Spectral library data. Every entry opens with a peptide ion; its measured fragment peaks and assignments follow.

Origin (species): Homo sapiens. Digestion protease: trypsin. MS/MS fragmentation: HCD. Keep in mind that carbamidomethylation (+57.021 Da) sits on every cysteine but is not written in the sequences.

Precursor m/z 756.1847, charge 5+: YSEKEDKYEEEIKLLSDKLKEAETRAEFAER
129.102 100
136.076 84 immonium Y
175.119 23 y1
223.108 31 a2
233.092 17 b2-H2O
240.134 15
251.103 19 b2
479.575 12 y12+++
490.251 73 y8++
508.240 14 b4
559.970 30 y14+++
560.304 34 y14+++ M+1
590.289 27 y10++
627.322 13 y16+++
637.285 13 b5
654.812 72 y11++
665.016 20 y17+++
702.711 30 y18+++
706.363 16
706.565 12
718.859 88 y12++
723.570 18 y30^5
723.971 34
724.171 14
725.628 19
745.408 25 y19+++
749.378 15
749.577 20
752.309 15 b6
752.780 30 prec-NH3^5
752.981 53 prec-NH3^5 M+1
753.179 37 prec-NH3^5 M+2
753.384 20 prec-NH3^5 M+3
772.346 14 b12++
775.401 45 y13++
775.903 48 y13++ M+1
781.067 13 b19+++
783.106 17 y20+++
813.917 20
814.668 16
826.454 15
839.451 15 y14++
850.195 15
850.438 28
869.134 15 y22+++
878.204 13
878.452 15 y7
880.409 13 b7
882.705 17
882.954 13
897.466 16
904.466 43
904.705 21
906.815 17
912.151 12 y23+++
933.807 12
940.476 33 y16++
997.019 21 y17++
997.523 34 y17++ M+1
1009.534 14
1051.012 16
1053.558 26 y18++
1091.895 12
1430.604 12 b11
Match confidence: 0.99